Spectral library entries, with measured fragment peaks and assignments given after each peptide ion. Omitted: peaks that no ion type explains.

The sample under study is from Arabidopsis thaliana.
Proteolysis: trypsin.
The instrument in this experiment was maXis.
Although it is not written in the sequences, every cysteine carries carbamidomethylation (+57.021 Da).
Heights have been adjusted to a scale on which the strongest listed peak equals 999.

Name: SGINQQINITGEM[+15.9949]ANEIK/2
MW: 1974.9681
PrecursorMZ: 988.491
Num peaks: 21
503.286 100 y4
574.323 152 y5
611.280 231 b6-17
628.309 149 b6
724.372 170 b7-17
741.389 499 b7
843.423 88 y8-64
859.924 186 y15(2+)
860.429 222 y15(2+) isotope
889.402 128 y8-18
951.486 204 b9-17
968.511 313 b9
979.988 135 precursor-17(2+)
1008.469 539 y9
1069.559 201 b10
1121.549 460 y10
1235.589 999 y11
1237.603 229 b12-18
1348.679 145 y12
1349.676 170 y12 isotope
1476.733 254 y13
Conf.: 99%

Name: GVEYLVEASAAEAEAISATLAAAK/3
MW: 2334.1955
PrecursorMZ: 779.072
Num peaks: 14
357.215 129 int ATLA
449.202 217 b4
473.305 147 y5
562.289 447 b5
574.353 391 y6
645.396 373 y7
661.358 453 b6
732.425 999 y8
790.400 195 b7
845.503 913 y9
861.441 377 b8
916.548 356 y10
1116.626 197 y12
1490.680 156 b15
Conf.: 99%

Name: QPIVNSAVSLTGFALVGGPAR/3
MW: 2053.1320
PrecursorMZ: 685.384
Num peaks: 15
332.194 124 int FAL
400.234 160 y4
457.250 999 y5
556.320 617 y6
669.402 697 y7
692.376 206 b7-18
693.347 149 b7-17
740.443 406 y8
791.445 131 b8-18
809.451 155 b8
878.475 239 b9-18
887.504 222 y9
896.483 202 b9
944.530 384 y10
1045.578 336 y11
Conf.: 99%

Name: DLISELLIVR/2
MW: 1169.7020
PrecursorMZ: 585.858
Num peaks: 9
227.176 79 int LI
312.155 133 int ISE-18
314.211 114 a3
330.165 128 int ISE
500.359 213 y4
613.441 146 y5
742.476 124 y6
829.512 999 y7
942.596 349 y8
Conf.: 99%

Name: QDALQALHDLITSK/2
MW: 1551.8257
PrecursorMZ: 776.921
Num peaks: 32
234.145 79 y2
244.094 71 b2
315.130 324 b3
335.192 244 y3
411.190 66 b4-17
428.215 156 b4
448.276 86 y4
538.262 66 b5-18
539.247 90 b5-17
553.281 44 b10(2+)
556.269 58 b5
561.361 120 y5
610.284 107 b6-17
619.858 53 y11(2+)
627.313 54 b6
655.378 63 y12(2+)
655.877 67 y12(2+) isotope
676.387 148 y6
767.918 162 precursor-18(2+)
768.409 999 precursor-17(2+)
813.445 295 y7
926.530 236 y8
975.454 47 b9-17
992.484 47 b9
997.567 350 y9
1088.537 81 b10-17
1108.602 91 y10-17
1125.630 186 y10
1201.620 89 b11-17
1218.652 67 b11
1238.709 116 y11
1309.753 67 y12
Conf.: 99%